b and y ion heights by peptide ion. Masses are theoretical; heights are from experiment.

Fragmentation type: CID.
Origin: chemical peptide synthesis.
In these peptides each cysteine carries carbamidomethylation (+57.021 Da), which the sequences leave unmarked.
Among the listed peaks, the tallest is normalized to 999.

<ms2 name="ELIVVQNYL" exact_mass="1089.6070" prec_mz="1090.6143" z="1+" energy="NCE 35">
<mz>356.2180 409.2082 455.2864 537.2667 554.3548 636.3351 682.4134 735.4036 796.4564 848.4876 959.5197</mz>
<relInt>20 40 60 180 140 180 130 110 190 70 999</relInt>
<ion>"b3" "y3" "b4" "y4" "b5" "y5" "b6" "y6" "b7" "y7" "b8"</ion>
</ms2>

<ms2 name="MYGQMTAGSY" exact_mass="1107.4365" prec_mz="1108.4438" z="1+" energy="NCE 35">
<mz>326.1347 352.1326 397.1718 480.1911 498.2195 611.2316 629.2599 712.2793 757.3185 783.3164 814.3400 840.3379 927.3699 977.4033</mz>
<relInt>15 30 45 136 106 318 227 272 76 787 288 272 999 45</relInt>
<ion>"y3" "b3" "y4" "b4" "y5" "b5" "y6" "b6" "y7" "b7" "y8" "b8" "b9" "y9"</ion>
</ms2>

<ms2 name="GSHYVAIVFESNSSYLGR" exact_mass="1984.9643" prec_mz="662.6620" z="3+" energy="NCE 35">
<mz>232.1404 272.6294 282.1197 298.1635 308.1479 345.2245 364.6899 398.7010 414.2242 442.2170 445.1830 487.7584 506.7383 508.2878 544.2514 552.2797 580.2725 595.3198 615.2885 629.8068 652.8171 682.3519 686.3488 696.3331 721.8674 728.3726 739.8492 771.4016 796.3948 821.3808 827.4410 852.9332 877.9229 883.4268 906.4336 921.4626 974.5094 1012.4694 1103.5520 1159.5378 1190.5841</mz>
<relInt>164 41 14 14 27 233 41 27 82 137 55 274 68 329 96 547 260 643 110 301 246 452 68 424 329 315 424 68 315 397 999 219 534 452 110 68 96 82 68 55 27</relInt>
<ion>"y2" "b5(2+)" "b3" "y5(2+)" "b6(2+)" "y3" "b7(2+)" "y7(2+)" "b8(2+)" "y8(2+)" "b4" "b9(2+)" "y9(2+)" "y4" "b5" "b10(2+)" "y10(2+)" "y5" "b6" "y11(2+)" "b12(2+)" "y6" "y12(2+)" "b13(2+)" "y13(2+)" "b7" "b14(2+)" "y14(2+)" "y7" "b15(2+)" "b8" "y15(2+)" "b16(2+)" "y8" "b17(2+)" "y16(2+)" "b9" "y9" "b10" "y10" "b11"</ion>
</ms2>

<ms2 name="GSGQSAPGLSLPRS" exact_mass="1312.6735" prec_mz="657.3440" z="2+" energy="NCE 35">
<mz>330.1408 359.2037 413.7427 417.1729 472.2878 488.2100 492.7773 556.8066 559.3198 585.2627 604.8228 628.8333 642.2842 672.4039 729.4254 755.3682 826.4781 842.4003 897.5153 955.4843 984.5472 1052.5371</mz>
<relInt>20 180 20 20 100 150 20 30 160 70 40 160 40 20 30 100 999 60 100 130 120 30</relInt>
<ion>"b4" "y3" "y8(2+)" "b5" "y4" "b6" "y10(2+)" "y11(2+)" "y5" "b7" "b13(2+)" "y13(2+)" "b8" "y6" "y7" "b9" "y8" "b10" "y9" "b11" "y10" "b12"</ion>
</ms2>

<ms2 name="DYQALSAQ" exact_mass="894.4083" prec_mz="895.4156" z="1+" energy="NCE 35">
<mz>407.1561 418.2296 478.1932 489.2667 591.2773 617.3253 678.3093 749.3464 780.3887</mz>
<relInt>37 37 204 111 888 148 870 999 55</relInt>
<ion>"b3" "y4" "b4" "y5" "b5" "y6" "b6" "b7" "y7"</ion>
</ms2>

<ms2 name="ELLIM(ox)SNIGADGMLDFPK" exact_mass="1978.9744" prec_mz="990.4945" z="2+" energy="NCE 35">
<mz>356.2180 391.2340 469.3021 497.2391 506.2609 525.7499 582.2919 616.3375 619.3450 682.8294 703.3695 750.3855 756.3471 807.4069 812.8891 817.4124 869.4312 922.4339 930.4965 1050.4924 1058.5551 1163.5765 1173.5820 1230.6035 1277.6195 1361.6439 1364.6515 1474.7280 1511.6869 1589.7550 1624.7710 1736.8234 1737.8550 1833.8761</mz>
<relInt>120 260 140 10 210 40 80 100 230 60 70 110 250 360 500 210 500 270 240 999 40 300 130 50 300 170 430 130 519 230 40 380 310 20</relInt>
<ion>"b3" "y3" "b4" "y9(2+)" "y4" "y10(2+)" "y11(2+)" "b5" "y5" "y13(2+)" "b6" "y6" "y14(2+)" "y7" "y15(2+)" "b7" "y16(2+)" "y8" "b8" "y10" "b10" "y11" "b11" "b12" "y12" "b13" "y13" "b14" "y14" "b15" "y15" "b16" "y16" "b17"</ion>
</ms2>